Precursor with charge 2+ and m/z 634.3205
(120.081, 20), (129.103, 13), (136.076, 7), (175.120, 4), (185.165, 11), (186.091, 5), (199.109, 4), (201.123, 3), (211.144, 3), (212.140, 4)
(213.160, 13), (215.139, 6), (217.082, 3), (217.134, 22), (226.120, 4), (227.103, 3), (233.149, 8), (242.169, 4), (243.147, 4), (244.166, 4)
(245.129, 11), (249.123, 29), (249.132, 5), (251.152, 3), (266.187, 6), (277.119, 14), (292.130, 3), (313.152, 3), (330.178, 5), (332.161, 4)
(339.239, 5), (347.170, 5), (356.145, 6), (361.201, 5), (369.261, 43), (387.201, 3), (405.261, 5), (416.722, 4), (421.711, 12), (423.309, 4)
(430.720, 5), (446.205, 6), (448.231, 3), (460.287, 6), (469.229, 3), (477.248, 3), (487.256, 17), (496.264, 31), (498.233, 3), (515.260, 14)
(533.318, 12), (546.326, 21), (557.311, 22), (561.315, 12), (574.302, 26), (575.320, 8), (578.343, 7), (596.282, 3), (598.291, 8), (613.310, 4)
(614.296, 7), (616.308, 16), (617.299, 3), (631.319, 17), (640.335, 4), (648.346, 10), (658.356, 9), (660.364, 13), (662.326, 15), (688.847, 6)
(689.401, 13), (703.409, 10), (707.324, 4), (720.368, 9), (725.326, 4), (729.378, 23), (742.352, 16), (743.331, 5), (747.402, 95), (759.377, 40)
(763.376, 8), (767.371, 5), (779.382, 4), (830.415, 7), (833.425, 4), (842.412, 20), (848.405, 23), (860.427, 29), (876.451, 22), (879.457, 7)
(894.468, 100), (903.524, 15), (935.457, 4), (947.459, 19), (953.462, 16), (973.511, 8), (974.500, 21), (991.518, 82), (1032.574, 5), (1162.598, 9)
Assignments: 120.08 imm F, 199.11 internal-EP-CO, 215.14 y2-H2O, 217.13 internal-PF-CO, 227.10 internal-EP, 233.15 y2, 243.15 internal-NK, 245.13 internal-PF, 249.12 a2, 277.12 b2, 330.18 internal-SNK, 332.16 internal-PFS, 387.20 internal-SNKG, 446.21 internal-PFSN, 477.25 internal-FSNK, 487.26 y9-H2O^2+, 496.26 y9^2+, 546.33 y5, 574.30 internal-PFSNK, 631.32 internal-PFSNKG, 660.36 y6, 729.38 y7-H2O, 747.40 y7, 876.45 y8-H2O, 894.47 y8, 973.51 y9-H2O, 974.50 y9-NH3, 991.52 y9
Possible peptides: {"FEPFSNKGQTL": "near certain"}
Molecular formula: C58H86N14O18
Mass error: +1.6 ppm
Intensity explained: 49%
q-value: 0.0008
Source protein: Calreticulin (Calr, P14211)
Position in protein: 81-91
Cleavage: one end was not made by the enzyme
Residues the ladder does not order: F1-E2, K7-Q9, T10-L11

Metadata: The sample was obtained from Mus musculus. This study follows the proteome of the mouse mandible (dentary) through post-mortem time to see which cellular pathways persist or change after death. Dentaries from adult male mice kept at 21 °C after death were collected at 1, 3, 6, 24, 96, 168 and 720 h post-mortem, with three or four dentaries per time point, and compared by label-free spectral counting. The sample: strain: CBB6F1; material: mandible (dentary); genotype: wild type; treatment: post-mortem at 21 °C; time: 24 h post-mortem. enzyme=trypsin. Tandem mass spectra were obtained on Q Exactive.